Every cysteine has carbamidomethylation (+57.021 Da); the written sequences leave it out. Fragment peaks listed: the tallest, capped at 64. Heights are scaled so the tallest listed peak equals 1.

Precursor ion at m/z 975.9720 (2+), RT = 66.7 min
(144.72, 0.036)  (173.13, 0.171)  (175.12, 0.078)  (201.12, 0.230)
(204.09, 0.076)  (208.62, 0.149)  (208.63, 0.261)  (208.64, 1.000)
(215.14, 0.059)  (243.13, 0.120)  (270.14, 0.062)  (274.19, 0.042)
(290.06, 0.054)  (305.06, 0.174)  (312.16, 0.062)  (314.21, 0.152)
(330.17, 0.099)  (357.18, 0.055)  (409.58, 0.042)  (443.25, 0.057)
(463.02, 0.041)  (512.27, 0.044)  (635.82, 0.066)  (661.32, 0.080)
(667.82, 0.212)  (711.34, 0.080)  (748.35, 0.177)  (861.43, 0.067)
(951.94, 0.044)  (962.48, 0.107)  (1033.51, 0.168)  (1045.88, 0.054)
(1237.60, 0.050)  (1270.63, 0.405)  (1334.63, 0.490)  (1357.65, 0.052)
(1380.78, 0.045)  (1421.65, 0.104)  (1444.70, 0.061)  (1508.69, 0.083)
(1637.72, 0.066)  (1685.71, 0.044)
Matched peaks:
y1 175.12
y2 274.19
y5 661.32
y6 748.35
y7 861.43
y8 962.48
y9 1033.51
y12 1334.63
y12 2+ 667.82
y13 1421.65
y13 2+ 711.34
y14 1508.69
y15 1637.72
b2 201.12
b3 314.21
b4 443.25
y12-CH4SO 1270.63
y12-CH4SO 2+ 635.82
y13-CH4SO 1357.65
y14-CH4SO 1444.70
b5-H2O 512.27
a2 173.13
TL internal 215.14
LE internal 243.13
LES-H2O internal 312.16
LES internal 330.17
Candidate peptides: {"SILESSPGM(ox)ATLSEEEVR": 0.99}
Modified residues: oxidation on M9
Formula: C80H135N21O33S
Calculated monoisotopic mass: 1949.9252 Da
Error: +2.2 ppm
Bond coverage: 12 of 17
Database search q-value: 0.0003
Protein: Calcitonin (Calca, P70160)
Residues: 30-47
Order taken from the database: S1-I2, P7-M9

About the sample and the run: The sample was prepared from Mus musculus. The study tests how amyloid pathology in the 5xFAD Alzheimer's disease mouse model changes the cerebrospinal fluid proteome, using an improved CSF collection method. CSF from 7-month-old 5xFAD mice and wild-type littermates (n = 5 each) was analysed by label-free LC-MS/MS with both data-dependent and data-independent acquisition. Conditions of this sample: material: cerebrospinal fluid. Proteins were proteolysed with trypsin. Instrument: Q Exactive HF, HCD.